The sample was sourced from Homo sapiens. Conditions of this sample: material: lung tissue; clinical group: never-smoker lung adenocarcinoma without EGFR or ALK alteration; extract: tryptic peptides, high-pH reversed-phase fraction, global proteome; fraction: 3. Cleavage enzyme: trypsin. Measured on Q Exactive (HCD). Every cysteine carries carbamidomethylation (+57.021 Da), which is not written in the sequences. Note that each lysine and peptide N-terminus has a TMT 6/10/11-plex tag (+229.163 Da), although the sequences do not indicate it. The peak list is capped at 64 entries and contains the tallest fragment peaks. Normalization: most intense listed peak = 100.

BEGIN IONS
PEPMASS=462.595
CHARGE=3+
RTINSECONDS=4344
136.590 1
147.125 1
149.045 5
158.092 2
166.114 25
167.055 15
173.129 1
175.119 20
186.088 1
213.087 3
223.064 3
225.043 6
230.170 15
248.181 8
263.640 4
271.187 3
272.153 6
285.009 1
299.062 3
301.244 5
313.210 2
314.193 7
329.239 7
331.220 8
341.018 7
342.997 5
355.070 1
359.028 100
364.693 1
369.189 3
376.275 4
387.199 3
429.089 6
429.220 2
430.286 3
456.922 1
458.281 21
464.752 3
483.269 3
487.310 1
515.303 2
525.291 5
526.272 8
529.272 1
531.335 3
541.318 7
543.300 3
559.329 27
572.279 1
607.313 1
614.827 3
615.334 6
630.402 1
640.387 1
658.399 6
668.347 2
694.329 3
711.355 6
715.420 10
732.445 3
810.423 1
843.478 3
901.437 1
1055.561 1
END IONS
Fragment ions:
y1 +R	175.12
y2 +R	331.22
y2^2	166.11
y4 +PD	543.30
y4^2	272.15
y6^2 +GQ	364.69
y8^2 +TV	464.75
y9^2 +E	529.27
b1 +V	329.24
b2 +E	458.28
b3 +T	559.33
b4 +V	658.40
b5 +G	715.42
b6 +Q	843.48
b8 +PD	1055.56
y1-NH3	158.09
y2-H2O	313.21
y2-NH3	314.19
y3-NH3	429.22
y4-H2O	525.29
y4-NH3	526.27
y4-NH3^2	263.64
y6-NH3	711.36
y7-NH3	810.42
b3-H2O	541.32
b4-H2O	640.39
a1	301.24
a2	430.29
a3	531.34
a4	630.40
parent-NH3^3	456.92
int GQ	186.09
int PD	213.09
int PDR	369.19
cleaved tag	230.17
Interpretation: VETVGQPDRR (confident, 99%)
Mods: only the fixed ones | Share of listed intensity explained: 53% | Cleavages seen: 8 of 9 | Protein match: Cytokine receptor-like factor 3 (CRLF3, Q8IUI8) | Taxon: Homo sapiens | Residues whose order the peaks leave open: P7-D8